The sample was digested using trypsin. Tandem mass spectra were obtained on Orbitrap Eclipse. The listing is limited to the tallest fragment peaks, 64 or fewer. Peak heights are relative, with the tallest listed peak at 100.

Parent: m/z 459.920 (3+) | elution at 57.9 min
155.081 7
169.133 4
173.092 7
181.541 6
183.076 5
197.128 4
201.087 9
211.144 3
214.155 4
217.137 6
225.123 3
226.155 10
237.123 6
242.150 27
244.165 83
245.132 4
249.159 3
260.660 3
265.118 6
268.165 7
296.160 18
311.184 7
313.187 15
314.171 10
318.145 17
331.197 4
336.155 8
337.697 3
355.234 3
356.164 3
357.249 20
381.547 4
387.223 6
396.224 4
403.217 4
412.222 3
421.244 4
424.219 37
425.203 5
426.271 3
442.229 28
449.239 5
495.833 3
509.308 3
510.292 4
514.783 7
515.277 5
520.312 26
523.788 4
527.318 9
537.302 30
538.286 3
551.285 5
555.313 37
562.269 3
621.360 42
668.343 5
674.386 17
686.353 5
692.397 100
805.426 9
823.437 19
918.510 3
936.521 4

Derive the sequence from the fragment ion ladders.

A neutral mass of 1376.738 Da follows from the precursor at m/z 459.920 with charge 3+.

y-ion series, C-terminus onward, starting at 19.018 (water plus a proton):
y2 244.165: +225.147 = a mass that would fit K + P
y3 357.249: +113.084 = L/I
y4 520.312: +163.063 = Y
y5 621.360: +101.048 = T
y6 692.397: +71.037 = A
y7 823.437: +131.040 = M
y8 936.521: +113.084 = L/I
Subtract the last y ion from the whole peptide (MH+): 441.22 = an unresolved gap

b fragments, read from the N-terminus, starting with one proton (1.007):
b2 201.087: +200.080 = a mass that would fit A + E
b3 314.171: +113.084 = L/I
b4 442.229: +128.058 = Q
b5 555.313: +113.084 = L/I
b6 686.353: +131.040 = M

Reading, N- to C-terminus: <200.080>LQLMATYL<225.147> (unresolved stretches are given as masses). Leu and Ile weigh the same, so both are written L.

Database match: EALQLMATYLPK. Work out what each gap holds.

200.080 = EA (calculated 200.080)
225.147 = PK (calculated 225.148)
The whole peptide comes to 1376.737 Da, against 1376.738 measured.

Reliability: 99%
Marked peaks: 244.165 is y2 | 357.249 is y3 | 520.312 is y4 | 260.660 is y4++ | 621.360 is y5 | 311.184 is y5++ | 692.397 is y6 | 823.437 is y7 | 412.222 is y7++ | 936.521 is y8 | 201.087 is b2 | 314.171 is b3 | 442.229 is b4 | 555.313 is b5 | 686.353 is b6 | 226.155 is y2-H2O | 674.386 is y6-H2O | 337.697 is y6-H2O++ | 805.426 is y7-H2O | 403.217 is y7-H2O++ | 918.510 is y8-H2O | 523.788 is y9-H2O++ | 183.076 is b2-H2O | 296.160 is b3-H2O | 424.219 is b4-H2O | 425.203 is b4-NH3 | 537.302 is b5-H2O | 538.286 is b5-NH3 | 668.343 is b6-H2O | 173.092 is a2 | 527.318 is a5 | 211.144 is int(LP) | 214.155 is int(LQ-CO) | 217.137 is int(LM-CO) | 237.123 is int(TY-CO) | 242.150 is int(LQ) | 245.132 is int(LM) | 265.118 is int(TY) | 313.187 is int(ALQ) | 318.145 is int(ATY-H2O) | 336.155 is int(ATY) | 355.234 is int(LQL) | 426.271 is int(ALQL) | 449.239 is int(ATYL)